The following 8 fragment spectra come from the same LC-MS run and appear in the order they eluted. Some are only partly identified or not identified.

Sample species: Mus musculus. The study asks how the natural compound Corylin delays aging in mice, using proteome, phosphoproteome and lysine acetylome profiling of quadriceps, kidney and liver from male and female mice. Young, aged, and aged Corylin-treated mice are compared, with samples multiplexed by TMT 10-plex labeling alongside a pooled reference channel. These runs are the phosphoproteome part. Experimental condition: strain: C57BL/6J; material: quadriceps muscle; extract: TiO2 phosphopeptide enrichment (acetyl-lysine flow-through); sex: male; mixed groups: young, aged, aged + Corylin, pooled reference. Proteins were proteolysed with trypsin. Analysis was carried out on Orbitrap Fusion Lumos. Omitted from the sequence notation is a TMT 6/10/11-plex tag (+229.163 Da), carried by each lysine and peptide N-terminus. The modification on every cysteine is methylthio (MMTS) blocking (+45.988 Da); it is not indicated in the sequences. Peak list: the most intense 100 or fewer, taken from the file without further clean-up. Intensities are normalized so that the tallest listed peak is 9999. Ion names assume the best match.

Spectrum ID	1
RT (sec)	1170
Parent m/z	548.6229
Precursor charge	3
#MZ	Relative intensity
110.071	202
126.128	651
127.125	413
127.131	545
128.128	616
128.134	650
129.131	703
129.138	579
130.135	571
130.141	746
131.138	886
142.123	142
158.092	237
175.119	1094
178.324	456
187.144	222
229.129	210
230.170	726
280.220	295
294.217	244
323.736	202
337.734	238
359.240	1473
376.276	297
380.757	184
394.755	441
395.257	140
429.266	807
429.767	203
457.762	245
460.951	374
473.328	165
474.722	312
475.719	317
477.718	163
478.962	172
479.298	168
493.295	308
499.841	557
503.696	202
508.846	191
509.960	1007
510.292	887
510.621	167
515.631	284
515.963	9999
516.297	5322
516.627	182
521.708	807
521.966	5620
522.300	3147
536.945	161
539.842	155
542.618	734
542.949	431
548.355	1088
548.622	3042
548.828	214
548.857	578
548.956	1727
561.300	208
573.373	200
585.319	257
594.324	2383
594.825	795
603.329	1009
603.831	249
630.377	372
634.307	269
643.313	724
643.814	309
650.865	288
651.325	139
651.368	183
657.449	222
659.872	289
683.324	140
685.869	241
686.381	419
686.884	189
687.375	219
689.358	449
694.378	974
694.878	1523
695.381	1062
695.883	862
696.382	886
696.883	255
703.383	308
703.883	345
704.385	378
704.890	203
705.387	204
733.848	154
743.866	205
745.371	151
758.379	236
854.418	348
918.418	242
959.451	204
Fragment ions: 175.119 (y1) | 359.240 (y3) | 561.300 (y5) | 689.358 (y6) | 294.217 (b1 2+) | 337.734 (b2 2+) | 394.755 (b3 2+) | 643.313 (b7 2+) | 158.092 (y1-NH3) | 229.129 (y2-NH3) | 758.379 (y7-H3PO4) | 959.451 (y9-H3PO4) | 429.266 (b4-H3PO4 2+) | 493.295 (b5-H3PO4 2+) | 594.324 (b7-H3PO4 2+) | 634.307 (b7-H2O 2+) | 650.865 (b8-H3PO4 2+) | 686.381 (b9-H3PO4 2+) | 515.963 (prec-H3PO4 3+) | 542.618 (prec-H2O 3+) | 548.622 (prec 3+) | 230.170 (cleaved tag) | 126.128 (tag reporter) | 127.125 (tag reporter) | 127.131 (tag reporter) | 128.128 (tag reporter) | 128.134 (tag reporter) | 129.131 (tag reporter) | 129.138 (tag reporter) | 130.135 (tag reporter) | 130.141 (tag reporter) | 131.138 (tag reporter) | 395.257 (b3 2+ 13C) | 429.767 (b4-H3PO4 2+ 13C) | 516.297 (prec-H3PO4 3+ 13C) | 516.627 (prec-H3PO4 3+ 13C2) | 542.949 (prec-H2O 3+ 13C) | 548.956 (prec 3+ 13C) | 594.825 (b7-H3PO4 2+ 13C) | 643.814 (b7 2+ 13C) | 651.368 (b8-H3PO4 2+ 13C) | 686.884 (b9-H3PO4 2+ 13C)
Sequence: KSNS[+79.9663]QSDLAR
Match confidence: 0.99
Chemical formula: C59[13C]8H117N18[15N]2O25P
Taxon: Mus musculus
Order taken from the database: S6-D7, L8-A9

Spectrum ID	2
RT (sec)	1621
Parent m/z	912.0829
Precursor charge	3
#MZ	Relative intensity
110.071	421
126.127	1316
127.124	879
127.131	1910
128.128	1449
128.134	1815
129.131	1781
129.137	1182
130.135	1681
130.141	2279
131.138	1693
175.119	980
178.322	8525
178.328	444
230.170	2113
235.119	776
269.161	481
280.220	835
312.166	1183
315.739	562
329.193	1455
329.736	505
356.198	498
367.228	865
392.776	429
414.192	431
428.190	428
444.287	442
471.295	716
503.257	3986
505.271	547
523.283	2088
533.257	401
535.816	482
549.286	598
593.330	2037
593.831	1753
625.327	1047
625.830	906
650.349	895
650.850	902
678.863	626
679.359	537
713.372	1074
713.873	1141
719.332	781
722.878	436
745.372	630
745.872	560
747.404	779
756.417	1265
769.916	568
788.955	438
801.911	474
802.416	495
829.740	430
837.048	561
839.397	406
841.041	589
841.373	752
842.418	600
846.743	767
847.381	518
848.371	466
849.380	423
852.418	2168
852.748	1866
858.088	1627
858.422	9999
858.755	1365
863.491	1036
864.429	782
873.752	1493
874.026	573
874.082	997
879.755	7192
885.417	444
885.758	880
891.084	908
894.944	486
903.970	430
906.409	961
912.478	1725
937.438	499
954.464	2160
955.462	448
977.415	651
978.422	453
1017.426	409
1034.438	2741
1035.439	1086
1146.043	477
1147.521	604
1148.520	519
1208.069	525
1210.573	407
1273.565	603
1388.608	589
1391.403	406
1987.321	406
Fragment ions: 175.119 (y1) | 329.193 (y3) | 503.257 (y5) | 719.332 (y7) | 848.371 (y8) | 977.415 (y9) | 1034.438 (y10) | 1147.521 (y11) | 329.736 (b2 2+) | 625.327 (b7 2+) | 312.166 (y3-NH3) | 1273.565 (y13-H3PO4) | 745.372 (b10-H3PO4 2+) | 801.911 (b11-H3PO4 2+) | 894.944 (b13-H3PO4 2+) | 906.409 (prec-NH3 3+) | 230.170 (cleaved tag) | 126.127 (tag reporter) | 127.124 (tag reporter) | 127.131 (tag reporter) | 128.128 (tag reporter) | 128.134 (tag reporter) | 129.131 (tag reporter) | 129.137 (tag reporter) | 130.135 (tag reporter) | 130.141 (tag reporter) | 131.138 (tag reporter) | 625.830 (b7 2+ 13C) | 745.872 (b10-H3PO4 2+ 13C) | 802.416 (b11-H3PO4 2+ 13C) | 849.380 (y8 13C) | 978.422 (y9 13C) | 1035.439 (y10 13C) | 1148.520 (y11 13C)
Sequence: KAM[+15.9949]AEEDNGS[+79.9663]IGEETDSSPGR
Match confidence: 0.99
Chemical formula: C101[13C]8H179N28[15N]2O47PS
Taxon: Mus musculus
Order taken from the database: K1-A2, M3-D7, N8-S10, T15-D16, P19-G20

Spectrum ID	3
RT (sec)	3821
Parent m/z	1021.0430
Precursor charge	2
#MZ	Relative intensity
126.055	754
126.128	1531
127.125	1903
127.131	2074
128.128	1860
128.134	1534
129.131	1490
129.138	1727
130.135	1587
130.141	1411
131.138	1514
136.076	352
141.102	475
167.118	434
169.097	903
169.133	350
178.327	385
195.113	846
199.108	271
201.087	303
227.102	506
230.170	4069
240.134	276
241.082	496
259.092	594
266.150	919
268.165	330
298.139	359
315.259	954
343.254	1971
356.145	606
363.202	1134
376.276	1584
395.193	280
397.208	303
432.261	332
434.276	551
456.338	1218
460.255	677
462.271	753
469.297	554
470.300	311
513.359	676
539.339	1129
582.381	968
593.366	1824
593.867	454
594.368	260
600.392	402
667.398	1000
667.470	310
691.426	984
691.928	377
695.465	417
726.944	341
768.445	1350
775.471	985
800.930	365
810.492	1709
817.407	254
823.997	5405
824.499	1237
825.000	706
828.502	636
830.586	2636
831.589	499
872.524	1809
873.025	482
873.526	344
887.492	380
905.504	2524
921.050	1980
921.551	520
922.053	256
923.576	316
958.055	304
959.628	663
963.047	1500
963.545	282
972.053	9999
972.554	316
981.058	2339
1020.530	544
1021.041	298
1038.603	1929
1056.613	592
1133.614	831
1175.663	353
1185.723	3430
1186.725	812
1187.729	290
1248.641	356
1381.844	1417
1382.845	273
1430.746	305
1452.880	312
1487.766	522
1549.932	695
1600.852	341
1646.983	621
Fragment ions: 376.276 (y1) | 539.339 (y2) | 667.398 (y3) | 768.445 (y4) | 905.504 (y5) | 1133.614 (y7) | 1248.641 (y8) | 343.254 (b1) | 456.338 (b2) | 513.359 (b3) | 887.492 (y5-H2O) | 1430.746 (y10-H3PO4) | 1487.766 (y11-H3PO4) | 1600.852 (y12-H3PO4) | 800.930 (y12-H3PO4 2+) | 582.381 (b4-H3PO4) | 695.465 (b5-H3PO4) | 810.492 (b6-H3PO4) | 923.576 (b7-H3PO4) | 1038.603 (b8-H3PO4) | 1175.663 (b9-H3PO4) | 315.259 (a1) | 972.053 (prec-H3PO4 2+) | 1021.041 (prec 2+) | 136.076 (imm. Y) | 230.170 (cleaved tag) | 126.128 (tag reporter) | 127.125 (tag reporter) | 127.131 (tag reporter) | 128.128 (tag reporter) | 128.134 (tag reporter) | 129.131 (tag reporter) | 129.138 (tag reporter) | 130.135 (tag reporter) | 130.141 (tag reporter) | 131.138 (tag reporter) | 972.554 (prec-H3PO4 2+ 13C)
Sequence: LLGS[+79.9663]IDIDHTQYK
Match confidence: 0.99
Chemical formula: C83[13C]8H148N19[15N]2O29P
Order taken from the database: S4-I5, I7-D8

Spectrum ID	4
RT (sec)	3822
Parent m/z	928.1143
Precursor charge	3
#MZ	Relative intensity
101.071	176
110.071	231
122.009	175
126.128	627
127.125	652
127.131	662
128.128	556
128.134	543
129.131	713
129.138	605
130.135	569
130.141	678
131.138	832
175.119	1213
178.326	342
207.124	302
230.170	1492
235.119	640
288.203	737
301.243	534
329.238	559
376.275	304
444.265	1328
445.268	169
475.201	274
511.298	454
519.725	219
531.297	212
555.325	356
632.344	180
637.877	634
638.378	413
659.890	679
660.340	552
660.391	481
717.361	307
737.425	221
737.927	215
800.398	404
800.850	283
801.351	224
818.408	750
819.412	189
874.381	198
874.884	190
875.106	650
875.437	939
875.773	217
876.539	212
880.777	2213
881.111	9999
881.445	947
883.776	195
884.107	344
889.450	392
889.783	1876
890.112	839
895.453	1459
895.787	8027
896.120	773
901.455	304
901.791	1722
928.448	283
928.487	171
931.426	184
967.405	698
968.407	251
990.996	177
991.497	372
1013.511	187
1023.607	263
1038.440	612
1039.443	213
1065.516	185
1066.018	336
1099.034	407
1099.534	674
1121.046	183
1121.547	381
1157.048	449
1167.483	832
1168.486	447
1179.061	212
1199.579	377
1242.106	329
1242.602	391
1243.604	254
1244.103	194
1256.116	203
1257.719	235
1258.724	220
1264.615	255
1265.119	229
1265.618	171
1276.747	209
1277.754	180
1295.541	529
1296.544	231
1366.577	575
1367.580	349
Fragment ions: 175.119 (y1) | 288.203 (y2) | 329.238 (b1) | 444.265 (b2) | 531.297 (b3) | 660.340 (b4) | 717.361 (b5) | 818.408 (b6) | 967.405 (b7) | 1038.440 (b8) | 1167.483 (b9) | 1295.541 (b10) | 1366.577 (b11) | 800.850 (b13 2+) | 874.381 (b14 2+) | 1065.516 (b17 2+) | 555.325 (y5-H3PO4) | 659.890 (y11-H3PO4 2+) | 1121.046 (y20-H3PO4 2+) | 800.398 (b6-H2O) | 301.243 (a1) | 632.344 (a4) | 895.453 (prec-H3PO4 3+) | 511.298 (int HFLL) | 101.071 (imm. Q) | 110.071 (imm. H) | 230.170 (cleaved tag) | 126.128 (tag reporter) | 127.125 (tag reporter) | 127.131 (tag reporter) | 128.128 (tag reporter) | 128.134 (tag reporter) | 129.131 (tag reporter) | 129.138 (tag reporter) | 130.135 (tag reporter) | 130.141 (tag reporter) | 131.138 (tag reporter) | 445.268 (b2 13C) | 660.391 (y11-H3PO4 2+ 13C) | 801.351 (b13 2+ 13C) | 819.412 (b6 13C) | 874.884 (b14 2+ 13C) | 968.407 (b7 13C) | 1039.443 (b8 13C) | 1066.018 (b17 2+ 13C) | 1121.547 (y20-H3PO4 2+ 13C) | 1168.486 (b9 13C) | 1296.544 (b10 13C) | 1367.580 (b11 13C)
Sequence: VDSEGTCAEQAPHFLLRPTS[+79.9663]IR
Match confidence: 0.75
Could also be: VDSEGTCAEQAPHFLLRPT[+79.9663]SIR 0.25
Taxon: Mus musculus

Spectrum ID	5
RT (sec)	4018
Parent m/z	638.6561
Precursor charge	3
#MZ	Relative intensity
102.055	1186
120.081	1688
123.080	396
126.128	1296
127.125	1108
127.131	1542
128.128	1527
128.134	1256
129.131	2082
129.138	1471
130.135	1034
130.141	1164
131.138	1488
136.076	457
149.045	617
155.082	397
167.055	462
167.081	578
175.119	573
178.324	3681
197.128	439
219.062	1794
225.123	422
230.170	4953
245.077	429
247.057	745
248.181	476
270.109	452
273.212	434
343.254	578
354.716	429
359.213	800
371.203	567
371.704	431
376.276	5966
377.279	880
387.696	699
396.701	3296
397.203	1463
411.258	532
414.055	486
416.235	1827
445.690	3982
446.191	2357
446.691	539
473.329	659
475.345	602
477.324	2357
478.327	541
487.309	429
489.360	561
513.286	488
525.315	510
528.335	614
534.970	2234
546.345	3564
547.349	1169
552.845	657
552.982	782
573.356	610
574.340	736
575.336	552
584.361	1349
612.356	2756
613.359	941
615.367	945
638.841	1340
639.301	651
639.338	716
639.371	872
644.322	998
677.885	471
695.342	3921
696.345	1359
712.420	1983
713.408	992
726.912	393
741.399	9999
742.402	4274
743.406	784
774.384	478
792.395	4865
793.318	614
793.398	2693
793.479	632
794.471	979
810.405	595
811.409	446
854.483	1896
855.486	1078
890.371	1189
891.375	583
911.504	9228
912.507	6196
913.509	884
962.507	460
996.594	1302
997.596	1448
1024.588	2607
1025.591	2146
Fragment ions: 376.276 (y1) | 477.324 (y2) | 644.322 (y3) | 793.318 (y4) | 890.371 (y5) | 445.690 (y5 2+) | 359.213 (b1) | 416.235 (b2) | 513.286 (b3) | 612.356 (b4) | 741.399 (b5) | 854.483 (b6) | 911.504 (b7) | 1024.588 (b8) | 546.345 (y3-H3PO4) | 695.342 (y4-H3PO4) | 792.395 (y5-H3PO4) | 396.701 (y5-H3PO4 2+) | 962.507 (y7-H3PO4) | 584.361 (a4) | 713.408 (a5) | 996.594 (a8) | 155.082 (int GP) | 197.128 (int PV) | 219.062 (int PC-CO) | 247.057 (int PC) | 414.055 (int PCS[+79.9663]) | 102.055 (imm. E) | 230.170 (cleaved tag) | 126.128 (tag reporter) | 127.125 (tag reporter) | 127.131 (tag reporter) | 128.128 (tag reporter) | 128.134 (tag reporter) | 129.131 (tag reporter) | 129.138 (tag reporter) | 130.135 (tag reporter) | 130.141 (tag reporter) | 131.138 (tag reporter) | 377.279 (y1 13C) | 397.203 (y5-H3PO4 2+ 13C) | 446.191 (y5 2+ 13C) | 446.691 (y5 2+ 13C2) | 478.327 (y2 13C) | 547.349 (y3-H3PO4 13C) | 613.359 (b4 13C) | 696.345 (y4-H3PO4 13C) | 742.402 (b5 13C) | 743.406 (b5 13C2) | 793.398 (y5-H3PO4 13C) | 855.486 (b6 13C) | 891.375 (y5 13C) | 912.507 (b7 13C) | 913.509 (b7 13C2) | 997.596 (a8 13C) | 1025.591 (b8 13C)
Sequence: EGPVEIGLPCS[+79.9663]TK
Match confidence: 0.95
Chemical formula: C74[13C]8H139N16[15N]2O27PS2
Taxon: Mus musculus
Order taken from the database: none

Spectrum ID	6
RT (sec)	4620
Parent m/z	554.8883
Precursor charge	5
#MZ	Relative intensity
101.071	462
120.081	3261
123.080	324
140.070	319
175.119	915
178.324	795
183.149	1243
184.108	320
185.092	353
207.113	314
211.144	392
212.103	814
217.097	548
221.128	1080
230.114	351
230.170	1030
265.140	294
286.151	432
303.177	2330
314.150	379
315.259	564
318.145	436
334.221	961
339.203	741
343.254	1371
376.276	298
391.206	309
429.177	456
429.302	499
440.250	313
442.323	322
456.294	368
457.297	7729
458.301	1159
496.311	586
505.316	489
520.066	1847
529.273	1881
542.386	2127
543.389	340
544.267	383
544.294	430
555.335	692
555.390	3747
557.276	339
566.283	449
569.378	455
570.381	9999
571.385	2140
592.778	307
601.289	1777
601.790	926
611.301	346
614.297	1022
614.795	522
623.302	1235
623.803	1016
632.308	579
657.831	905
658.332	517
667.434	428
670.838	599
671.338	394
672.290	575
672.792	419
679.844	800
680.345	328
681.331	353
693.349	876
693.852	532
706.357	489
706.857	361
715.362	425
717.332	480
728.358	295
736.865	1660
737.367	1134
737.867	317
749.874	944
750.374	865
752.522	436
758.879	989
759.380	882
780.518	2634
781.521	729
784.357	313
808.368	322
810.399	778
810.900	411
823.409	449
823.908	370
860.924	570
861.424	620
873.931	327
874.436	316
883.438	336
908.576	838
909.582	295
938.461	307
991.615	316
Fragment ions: 175.119 (y1) | 303.177 (y2) | 529.273 (y4) | 265.140 (y4 2+) | 672.290 (y10 2+) | 343.254 (b1) | 457.297 (b2) | 570.381 (b3) | 667.434 (b4) | 780.518 (b5) | 908.576 (b6) | 286.151 (y2-NH3) | 566.283 (y9-H3PO4 2+) | 623.302 (y10-H3PO4 2+) | 679.844 (y11-H3PO4 2+) | 715.362 (y12-H3PO4 2+) | 758.879 (y13-H3PO4 2+) | 991.615 (b7-H2O) | 315.259 (a1) | 429.302 (a2) | 542.386 (a3) | 752.522 (a5) | 183.149 (int LP-CO) | 211.144 (int LP) | 212.103 (int QT-H2O) | 230.114 (int QT) | 339.203 (int PIQ) | 440.250 (int PIQT) | 101.071 (imm. Q) | 120.081 (imm. F) | 230.170 (cleaved tag) | 458.301 (b2 13C) | 543.389 (a3 13C) | 571.385 (b3 13C) | 623.803 (y10-H3PO4 2+ 13C) | 672.792 (y10 2+ 13C) | 680.345 (y11-H3PO4 2+ 13C) | 759.380 (y13-H3PO4 2+ 13C) | 781.521 (b5 13C) | 909.582 (b6 13C)
Sequence: INLPIQTFSALNFRETS[+79.9663]PEQR
Match confidence: 0.85
Could also be: INLPIQTFSALNFRET[+79.9663]SPEQR 0.15
Chemical formula: C117[13C]4H194N32[15N]O39P
Taxon: Mus musculus
Order taken from the database: T7-L11, N12-S17, P18-E19

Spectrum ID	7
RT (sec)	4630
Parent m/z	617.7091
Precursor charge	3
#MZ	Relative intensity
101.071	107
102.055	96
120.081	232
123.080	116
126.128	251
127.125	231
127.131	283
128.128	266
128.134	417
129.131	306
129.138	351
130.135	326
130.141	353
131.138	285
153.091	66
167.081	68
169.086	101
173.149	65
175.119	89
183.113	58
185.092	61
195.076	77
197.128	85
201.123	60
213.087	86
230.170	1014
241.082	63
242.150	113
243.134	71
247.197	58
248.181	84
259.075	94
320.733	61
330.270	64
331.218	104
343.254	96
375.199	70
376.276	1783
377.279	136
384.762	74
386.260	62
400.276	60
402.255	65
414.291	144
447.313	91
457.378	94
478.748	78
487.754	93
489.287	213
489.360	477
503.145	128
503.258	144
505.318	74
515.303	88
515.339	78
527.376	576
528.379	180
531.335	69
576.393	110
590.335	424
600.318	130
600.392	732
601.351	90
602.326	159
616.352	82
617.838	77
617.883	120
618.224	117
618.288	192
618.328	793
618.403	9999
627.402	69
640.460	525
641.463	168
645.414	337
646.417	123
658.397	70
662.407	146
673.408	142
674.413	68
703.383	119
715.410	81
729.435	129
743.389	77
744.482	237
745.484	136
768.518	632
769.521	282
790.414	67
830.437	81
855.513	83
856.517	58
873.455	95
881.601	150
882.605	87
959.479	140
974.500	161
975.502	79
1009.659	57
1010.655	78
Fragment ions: 376.276 (y1) | 489.360 (y2) | 576.393 (y3) | 743.389 (y4) | 343.254 (b1) | 414.291 (b2) | 527.376 (b3) | 640.460 (b4) | 768.518 (b5) | 881.601 (b6) | 1009.659 (b7) | 645.414 (y4-H3PO4) | 744.482 (y5-H3PO4) | 101.071 (imm. Q) | 230.170 (cleaved tag) | 126.128 (tag reporter) | 127.125 (tag reporter) | 127.131 (tag reporter) | 128.128 (tag reporter) | 128.134 (tag reporter) | 129.131 (tag reporter) | 129.138 (tag reporter) | 130.135 (tag reporter) | 130.141 (tag reporter) | 131.138 (tag reporter) | 377.279 (y1 13C) | 528.379 (b3 13C) | 641.463 (b4 13C) | 646.417 (y4-H3PO4 13C) | 745.484 (y5-H3PO4 13C) | 769.521 (b5 13C) | 882.605 (b6 13C)
Sequence: LALIQLQVS[+79.9663]SIK
Match confidence: 0.95
Chemical formula: C76[13C]8H150N17[15N]2O24P
Taxon: Mus musculus
Order taken from the database: none

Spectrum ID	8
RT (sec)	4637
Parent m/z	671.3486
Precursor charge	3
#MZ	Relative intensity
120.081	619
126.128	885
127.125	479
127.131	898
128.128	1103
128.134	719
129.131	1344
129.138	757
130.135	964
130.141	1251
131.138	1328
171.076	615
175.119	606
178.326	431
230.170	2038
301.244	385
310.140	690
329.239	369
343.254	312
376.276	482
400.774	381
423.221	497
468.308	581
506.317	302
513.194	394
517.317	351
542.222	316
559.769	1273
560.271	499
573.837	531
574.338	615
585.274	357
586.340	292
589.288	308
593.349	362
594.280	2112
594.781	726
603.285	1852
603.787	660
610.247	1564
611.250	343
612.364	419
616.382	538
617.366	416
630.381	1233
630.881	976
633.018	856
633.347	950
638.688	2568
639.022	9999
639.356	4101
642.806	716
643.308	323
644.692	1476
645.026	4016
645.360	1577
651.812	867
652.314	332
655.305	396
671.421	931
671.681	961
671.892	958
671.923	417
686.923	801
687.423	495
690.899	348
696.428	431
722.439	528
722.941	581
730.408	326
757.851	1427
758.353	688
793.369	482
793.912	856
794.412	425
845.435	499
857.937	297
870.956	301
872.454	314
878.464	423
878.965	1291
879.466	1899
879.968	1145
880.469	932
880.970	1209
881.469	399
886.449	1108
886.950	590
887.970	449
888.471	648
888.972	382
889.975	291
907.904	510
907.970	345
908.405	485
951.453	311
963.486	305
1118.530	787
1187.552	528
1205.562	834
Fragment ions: 175.119 (y1) | 542.222 (y4) | 655.305 (y5) | 329.239 (b1) | 400.774 (b3 2+) | 951.453 (y8-H3PO4) | 573.837 (b6-H3PO4 2+) | 630.381 (b7-H3PO4 2+) | 686.923 (b8-H3PO4 2+) | 722.439 (b9-H3PO4 2+) | 301.244 (a1) | 638.688 (prec-H3PO4 3+) | 120.081 (imm. F) | 230.170 (cleaved tag) | 126.128 (tag reporter) | 127.125 (tag reporter) | 127.131 (tag reporter) | 128.128 (tag reporter) | 128.134 (tag reporter) | 129.131 (tag reporter) | 129.138 (tag reporter) | 130.135 (tag reporter) | 130.141 (tag reporter) | 131.138 (tag reporter) | 574.338 (b6-H3PO4 2+ 13C) | 630.881 (b7-H3PO4 2+ 13C) | 687.423 (b8-H3PO4 2+ 13C) | 722.941 (b9-H3PO4 2+ 13C)
Sequence: VKNYS[+79.9663]NLLAFCR
Match confidence: 0.99
Chemical formula: C81[13C]8H145N20[15N]2O24PS2
Taxon: Mus musculus
Order taken from the database: K2-N3, Y4-L7, A9-C11